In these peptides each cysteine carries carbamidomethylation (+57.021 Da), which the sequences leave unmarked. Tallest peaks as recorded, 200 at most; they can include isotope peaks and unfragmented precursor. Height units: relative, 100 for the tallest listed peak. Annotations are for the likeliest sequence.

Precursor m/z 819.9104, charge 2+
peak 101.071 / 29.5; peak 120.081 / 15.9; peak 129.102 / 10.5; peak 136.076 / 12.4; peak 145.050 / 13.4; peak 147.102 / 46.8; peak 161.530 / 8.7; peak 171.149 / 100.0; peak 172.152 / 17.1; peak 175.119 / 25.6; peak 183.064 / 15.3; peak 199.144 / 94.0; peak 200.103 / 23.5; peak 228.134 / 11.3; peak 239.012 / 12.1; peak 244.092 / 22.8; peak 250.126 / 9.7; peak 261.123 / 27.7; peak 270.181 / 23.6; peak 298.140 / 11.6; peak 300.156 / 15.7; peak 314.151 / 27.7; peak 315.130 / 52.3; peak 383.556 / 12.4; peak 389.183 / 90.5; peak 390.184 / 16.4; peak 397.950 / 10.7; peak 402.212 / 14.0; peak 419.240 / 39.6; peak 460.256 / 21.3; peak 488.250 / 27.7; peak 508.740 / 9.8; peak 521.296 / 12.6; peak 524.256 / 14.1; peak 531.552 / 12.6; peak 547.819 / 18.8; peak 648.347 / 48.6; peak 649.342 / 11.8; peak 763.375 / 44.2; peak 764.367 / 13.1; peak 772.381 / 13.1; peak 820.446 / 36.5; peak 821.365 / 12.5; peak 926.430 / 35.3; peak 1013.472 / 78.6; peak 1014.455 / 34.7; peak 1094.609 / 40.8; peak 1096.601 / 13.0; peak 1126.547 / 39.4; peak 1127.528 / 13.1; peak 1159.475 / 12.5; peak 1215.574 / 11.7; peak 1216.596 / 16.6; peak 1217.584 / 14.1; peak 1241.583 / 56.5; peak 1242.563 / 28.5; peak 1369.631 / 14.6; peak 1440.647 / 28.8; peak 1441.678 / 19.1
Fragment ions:
175.119 → y1
419.240 → y3
648.347 → y5
763.375 → y6
926.430 → y7
1013.472 → y8
1126.547 → y9
1241.583 → y10
1369.631 → y11
199.144 → b2
270.181 → b3
402.212 → y3-NH3
171.149 → a2
200.103 → int AQ
244.092 → int QD
315.130 → int AQD
101.071 → imm(Q)
120.081 → imm(F)
136.076 → imm(Y)
172.152 → a2 13C
Shortlist:
  VVAQDLSYDQTPFR (0.99)
Mods: none
Calculated mass: 1637.8049 Da
Mass error: +0.8 ppm
Share of listed intensity explained: 50%
Source protein: protein-serine/threonine phosphatase (CHLRE_10g443550v5, A0A2K3DAN5)
Position in protein: 201-214
Protein's organism: Chlamydomonas reinhardtii
Neutral mass: 1637.806 Da
Residues whose order the peaks leave open: Q10-T11, P12-F13

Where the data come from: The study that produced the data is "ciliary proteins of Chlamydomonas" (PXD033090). Source species: Chlamydomonas reinhardtii. Cilia isolated by pH shock deciliation and sucrose gradient; RIPA lysis, acetone precipitation, reduction/alkylation, trypsin digestion in SDC; nano-LC C18 (EASY-nLC1200) on Q Exactive HF-X, DDA top 20 HCD; label-free quantification. Conditions of this sample: strain: 21gr (CC-1690, mt+); genotype: wild type; material: cilia. Protein digestion was performed with trypsin. Fragmented using HCD.